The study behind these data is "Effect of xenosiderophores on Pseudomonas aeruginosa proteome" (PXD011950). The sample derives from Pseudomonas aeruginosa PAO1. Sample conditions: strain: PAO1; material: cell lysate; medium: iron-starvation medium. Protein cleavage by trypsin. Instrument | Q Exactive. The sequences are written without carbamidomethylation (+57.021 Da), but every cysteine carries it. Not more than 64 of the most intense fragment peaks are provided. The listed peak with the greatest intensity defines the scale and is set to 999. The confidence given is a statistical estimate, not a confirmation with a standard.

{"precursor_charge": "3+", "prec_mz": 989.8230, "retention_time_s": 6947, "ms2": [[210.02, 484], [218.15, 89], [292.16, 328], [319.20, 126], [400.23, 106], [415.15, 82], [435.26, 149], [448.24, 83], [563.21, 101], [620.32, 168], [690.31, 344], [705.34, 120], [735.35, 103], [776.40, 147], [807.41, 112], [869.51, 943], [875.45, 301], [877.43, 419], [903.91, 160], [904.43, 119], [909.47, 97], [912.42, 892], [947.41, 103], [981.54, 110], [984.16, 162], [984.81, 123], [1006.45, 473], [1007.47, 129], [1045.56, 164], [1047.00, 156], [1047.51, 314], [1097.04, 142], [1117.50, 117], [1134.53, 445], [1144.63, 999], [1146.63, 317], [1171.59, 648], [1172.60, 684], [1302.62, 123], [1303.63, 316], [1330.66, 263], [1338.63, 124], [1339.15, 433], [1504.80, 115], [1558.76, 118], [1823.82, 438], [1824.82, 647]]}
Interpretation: YKGQGLEVLGVPSDDFKQEAADTAETAK (confidence 0.99)
Modified residues: none
Formula: C129H203N33O47
Calculated monoisotopic mass: 2966.4509 Da
Mass error: -1.3 ppm
Matched intensity: 57%
Cleavages seen: 14 of 27
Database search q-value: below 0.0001
Precursor neutral mass: 2966.447 Da
Matched peaks:
218.15  y2
292.16  b2
319.20  y3
415.15  internal PSDD
448.24  y4
620.32  y6
690.31  internal PSDDFK
705.34  y13++
735.35  y7
776.40  b7
875.45  b8
877.43  y9
903.91  y17-NH3++
912.42  y17++
984.16  prec-NH3+++
1006.45  y10
1045.56  b10
1047.00  y20++
1047.51  y20++ iso1
1117.50  y11-NH3
1134.53  y11
1144.63  b11
1338.63  y26++
1558.76  b15
1823.82  y17
1824.82  y17 iso1